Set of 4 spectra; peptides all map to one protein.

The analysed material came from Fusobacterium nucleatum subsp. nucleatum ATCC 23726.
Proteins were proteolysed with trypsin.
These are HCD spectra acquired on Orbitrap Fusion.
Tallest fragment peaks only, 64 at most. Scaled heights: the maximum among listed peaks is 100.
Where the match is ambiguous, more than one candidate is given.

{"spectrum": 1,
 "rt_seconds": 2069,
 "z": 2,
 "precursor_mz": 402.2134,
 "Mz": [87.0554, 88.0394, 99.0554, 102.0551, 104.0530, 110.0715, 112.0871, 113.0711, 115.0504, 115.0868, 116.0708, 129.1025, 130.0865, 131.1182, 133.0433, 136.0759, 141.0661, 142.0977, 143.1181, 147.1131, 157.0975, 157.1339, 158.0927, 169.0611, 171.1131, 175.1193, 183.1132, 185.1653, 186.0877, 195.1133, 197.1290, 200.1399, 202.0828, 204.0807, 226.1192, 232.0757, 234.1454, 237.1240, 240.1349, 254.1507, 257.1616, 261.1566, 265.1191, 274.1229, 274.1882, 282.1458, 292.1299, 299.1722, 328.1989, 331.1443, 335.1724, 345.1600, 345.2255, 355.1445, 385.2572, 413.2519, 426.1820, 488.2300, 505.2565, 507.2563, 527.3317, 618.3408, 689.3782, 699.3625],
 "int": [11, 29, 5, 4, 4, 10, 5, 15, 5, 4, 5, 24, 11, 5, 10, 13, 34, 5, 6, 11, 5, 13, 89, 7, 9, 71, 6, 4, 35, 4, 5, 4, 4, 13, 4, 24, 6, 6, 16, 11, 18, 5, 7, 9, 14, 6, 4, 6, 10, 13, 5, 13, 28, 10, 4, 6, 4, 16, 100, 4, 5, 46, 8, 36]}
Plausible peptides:
1. NAIC[Carbamidomethyl]AVR | 0.99
Explained peaks: a1 at 87.0554 | immonium R-17 at 112.0871 | immonium C(cam) at 133.0433 | int(AV-28) at 143.1181 | a2 at 158.0927 | b2-17 at 169.0611 | int(AV) at 171.1131 | y1 at 175.1193 | b2 at 186.0877 | int(C[Carbamidomethyl]A-28) at 204.0807 | int(C[Carbamidomethyl]A) at 232.0757 | y2-17 at 257.1616 | int(IC[Carbamidomethyl]) at 274.1229 | y2 at 274.1882 | b3-17 at 282.1458 | b3 at 299.1722 | y3-17 at 328.1989 | int(C[Carbamidomethyl]AV) at 331.1443 | int(AIC[Carbamidomethyl]) at 345.1600 | y3 at 345.2255 | y4-17 at 488.2300 | y4 at 505.2565 | y5 at 618.3408 | y6 at 689.3782

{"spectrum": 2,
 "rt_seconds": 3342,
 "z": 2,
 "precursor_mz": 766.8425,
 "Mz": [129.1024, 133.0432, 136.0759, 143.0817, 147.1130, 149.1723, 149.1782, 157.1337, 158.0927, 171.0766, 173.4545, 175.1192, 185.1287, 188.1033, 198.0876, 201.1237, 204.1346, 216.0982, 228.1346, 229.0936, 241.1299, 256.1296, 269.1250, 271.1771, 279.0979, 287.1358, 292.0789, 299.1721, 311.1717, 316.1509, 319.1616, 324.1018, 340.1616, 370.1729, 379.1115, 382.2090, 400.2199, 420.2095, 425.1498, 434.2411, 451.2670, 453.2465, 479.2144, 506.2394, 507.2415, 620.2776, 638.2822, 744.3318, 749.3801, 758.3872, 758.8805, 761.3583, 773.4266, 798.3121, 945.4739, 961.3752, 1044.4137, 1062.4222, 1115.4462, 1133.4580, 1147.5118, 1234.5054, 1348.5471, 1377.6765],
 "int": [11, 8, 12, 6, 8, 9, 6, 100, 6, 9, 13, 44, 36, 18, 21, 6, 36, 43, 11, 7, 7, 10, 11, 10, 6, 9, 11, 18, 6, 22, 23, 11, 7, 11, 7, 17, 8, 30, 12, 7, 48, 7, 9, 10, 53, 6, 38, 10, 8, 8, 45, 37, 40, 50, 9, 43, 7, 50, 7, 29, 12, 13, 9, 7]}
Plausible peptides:
1. AINTATYC[Carbamidomethyl]MSTDGK | 0.99
Explained peaks: y1-18 at 129.1024 | immonium C(cam) at 133.0432 | immonium Y at 136.0759 | y1 at 147.1130 | a2 at 157.1337 | b2 at 185.1287 | int(NT-28) at 188.1033 | int(NT-18) at 198.0876 | y2 at 204.1346 | int(NT) at 216.0982 | int(IN) at 228.1346 | int(NTA-18) at 269.1250 | a3 at 271.1771 | int(NTA) at 287.1358 | int(C[Carbamidomethyl]M) at 292.0789 | b3 at 299.1721 | y3 at 319.1616 | int(YC[Carbamidomethyl]) at 324.1018 | int(C[Carbamidomethyl]MS) at 379.1115 | b4-18 at 382.2090 | b4 at 400.2199 | y4 at 420.2095 | int(TYC[Carbamidomethyl]) at 425.1498 | b5-18 at 453.2465 | y5 at 507.2415 | y6-18 at 620.2776 | y6 at 638.2822 | y7 at 798.3121 | y8 at 961.3752 | y9-18 at 1044.4137 | y9 at 1062.4222 | y10-18 at 1115.4462 | y10 at 1133.4580 | y11 at 1234.5054 | y12 at 1348.5471
Another precursor seems to contribute: RGEFVGDGGNTGLVR, charge 2, m/z 767.39; its peaks: y1 at 175.1192 | b7 at 761.3583 | y8 at 773.4266 | y10 at 945.4739 | b12 at 1147.5118 | y14 at 1377.6765

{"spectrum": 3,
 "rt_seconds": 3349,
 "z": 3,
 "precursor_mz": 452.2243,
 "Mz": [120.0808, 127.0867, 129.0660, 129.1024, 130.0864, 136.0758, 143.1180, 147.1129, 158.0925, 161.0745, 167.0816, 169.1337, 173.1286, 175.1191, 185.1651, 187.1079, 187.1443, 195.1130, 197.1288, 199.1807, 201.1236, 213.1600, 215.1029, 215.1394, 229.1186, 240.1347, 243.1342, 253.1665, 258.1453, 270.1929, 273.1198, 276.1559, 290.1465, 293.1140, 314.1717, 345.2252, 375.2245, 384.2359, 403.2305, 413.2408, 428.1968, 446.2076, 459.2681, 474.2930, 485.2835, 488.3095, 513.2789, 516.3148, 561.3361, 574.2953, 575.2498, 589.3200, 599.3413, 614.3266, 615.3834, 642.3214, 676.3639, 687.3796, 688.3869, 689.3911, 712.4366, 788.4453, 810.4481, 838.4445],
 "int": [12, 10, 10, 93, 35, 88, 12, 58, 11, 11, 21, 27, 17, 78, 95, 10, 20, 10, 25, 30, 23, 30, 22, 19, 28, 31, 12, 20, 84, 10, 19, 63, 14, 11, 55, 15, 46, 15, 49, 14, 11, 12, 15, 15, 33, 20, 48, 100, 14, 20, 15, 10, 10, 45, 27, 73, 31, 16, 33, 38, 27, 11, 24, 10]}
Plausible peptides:
1. GMKEEYELVEK | 0.99
Explained peaks: y1-18 at 129.1024 | y1-17 at 130.0864 | immonium Y at 136.0758 | y1 at 147.1129 | a2 at 161.0745 | y2-18 at 258.1453 | y2 at 276.1559 | y3 at 375.2245 | b4-18 at 428.1968 | b4 at 446.2076 | y4 at 488.3095 | b5 at 575.2498 | y5-18 at 599.3413
Another precursor seems to contribute: LRNEEPVILDR, charge 3, m/z 451.92; its peaks: y1 at 175.1191 | b2 at 270.1929 | y2 at 290.1465 | b3 at 384.2359 | y3 at 403.2305 | b4 at 513.2789 | y4 at 516.3148 | y5 at 615.3834 | b5 at 642.3214 | y6 at 712.4366 | b7 at 838.4445

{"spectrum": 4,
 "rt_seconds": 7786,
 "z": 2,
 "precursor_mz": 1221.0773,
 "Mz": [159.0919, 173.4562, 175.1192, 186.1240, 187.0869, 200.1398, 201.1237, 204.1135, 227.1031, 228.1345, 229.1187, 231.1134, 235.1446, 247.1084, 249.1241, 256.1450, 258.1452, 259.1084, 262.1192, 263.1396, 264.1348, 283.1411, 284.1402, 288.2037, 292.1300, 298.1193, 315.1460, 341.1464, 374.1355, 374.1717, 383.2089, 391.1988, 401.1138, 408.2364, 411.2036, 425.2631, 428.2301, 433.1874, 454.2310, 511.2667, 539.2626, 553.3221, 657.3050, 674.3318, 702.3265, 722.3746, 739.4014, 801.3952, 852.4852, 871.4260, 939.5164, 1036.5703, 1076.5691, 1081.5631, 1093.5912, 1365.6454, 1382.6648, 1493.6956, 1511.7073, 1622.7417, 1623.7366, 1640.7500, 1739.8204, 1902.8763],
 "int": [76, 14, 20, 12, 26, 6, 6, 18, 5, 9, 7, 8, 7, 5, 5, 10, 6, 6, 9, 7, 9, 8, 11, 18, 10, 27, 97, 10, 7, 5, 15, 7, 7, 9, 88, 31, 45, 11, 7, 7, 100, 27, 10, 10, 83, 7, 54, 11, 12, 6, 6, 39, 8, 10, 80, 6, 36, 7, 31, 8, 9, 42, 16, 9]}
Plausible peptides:
1. [Gln->pyro-Glu]-QLWQYVEEC[Carbamidomethyl]EGPSIWQHLR | 0.98
Explained peaks: immonium W at 159.0919 | y1 at 175.1192 | int(SI) at 201.1237 | int(VE) at 229.1187 | int(YV-28) at 235.1446 | int(YV) at 263.1396 | int(QY-28) at 264.1348 | y2 at 288.2037 | int(QY) at 292.1300 | int(WQ) at 315.1460 | a3 at 383.2089 | int(QYV) at 391.1988 | y3-17 at 408.2364 | b3 at 411.2036 | y3 at 425.2631 | int(LWQ) at 428.2301 | a4 at 511.2667 | b4 at 539.2626 | y4 at 553.3221 | a5 at 674.3318 | b5 at 702.3265 | y5-17 at 722.3746 | y5 at 739.4014 | b6 at 801.3952 | y6 at 852.4852 | y7 at 939.5164 | y8 at 1036.5703 | y9-17 at 1076.5691 | y9 at 1093.5912 | y11-17 at 1365.6454 | y11 at 1382.6648 | y12-18 at 1493.6956 | y12 at 1511.7073 | y13-18 at 1622.7417 | y13-17 at 1623.7366 | y13 at 1640.7500 | y14 at 1739.8204 | y15 at 1902.8763

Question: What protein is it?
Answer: L-serine ammonia-lyase (sdaA, D5RCJ4).

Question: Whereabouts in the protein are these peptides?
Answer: QLWQYVEECEGPSIWQHLR (145-163), GMKEEYELVEK (248-258), NAICAVR (344-350), AINTATYCMSTDGK (351-364).

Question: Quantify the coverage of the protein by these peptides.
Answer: Residues covered: 51; residues in the protein: 408; coverage: 12%.